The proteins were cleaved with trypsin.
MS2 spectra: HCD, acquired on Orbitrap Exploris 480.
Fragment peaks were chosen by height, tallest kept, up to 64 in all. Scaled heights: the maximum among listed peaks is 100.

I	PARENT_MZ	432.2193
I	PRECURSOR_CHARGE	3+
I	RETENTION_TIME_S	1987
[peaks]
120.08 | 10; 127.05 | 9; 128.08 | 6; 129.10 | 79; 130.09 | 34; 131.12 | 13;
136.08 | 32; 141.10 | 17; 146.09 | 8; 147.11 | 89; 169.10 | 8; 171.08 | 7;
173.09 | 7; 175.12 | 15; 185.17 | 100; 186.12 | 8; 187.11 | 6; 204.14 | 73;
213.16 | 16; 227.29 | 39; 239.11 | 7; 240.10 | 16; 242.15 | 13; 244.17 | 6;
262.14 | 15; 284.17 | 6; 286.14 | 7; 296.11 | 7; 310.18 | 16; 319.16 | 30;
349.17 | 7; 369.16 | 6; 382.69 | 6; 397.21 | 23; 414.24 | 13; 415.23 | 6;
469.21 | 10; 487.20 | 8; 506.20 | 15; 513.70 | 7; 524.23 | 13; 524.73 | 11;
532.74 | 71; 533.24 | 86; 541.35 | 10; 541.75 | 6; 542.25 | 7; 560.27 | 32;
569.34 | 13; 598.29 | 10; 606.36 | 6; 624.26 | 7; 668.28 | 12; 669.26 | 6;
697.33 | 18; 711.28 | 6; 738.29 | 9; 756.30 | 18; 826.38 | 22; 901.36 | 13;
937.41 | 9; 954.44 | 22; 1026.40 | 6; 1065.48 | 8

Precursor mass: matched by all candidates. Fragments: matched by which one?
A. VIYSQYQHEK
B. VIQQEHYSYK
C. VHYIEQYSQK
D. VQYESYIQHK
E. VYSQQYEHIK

Which one? B, VIQQEHYSYK.

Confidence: 0.99
Annotation: y1-18 129.10, y1-17 130.09, imm. Y 136.08, y1 147.11, a2 185.17, b2 213.16, int IQ 242.15, y2 310.18, y5(2+) 349.17, y3 397.21, y7-17(2+) 469.21, y8-18(2+) 532.74, y8-17(2+) 533.24, y8(2+) 541.75, y8(2+) M+1 542.25, y4 560.27, y9(2+) 598.29, y5 697.33, y6 826.38, y7-17 937.41, y7 954.44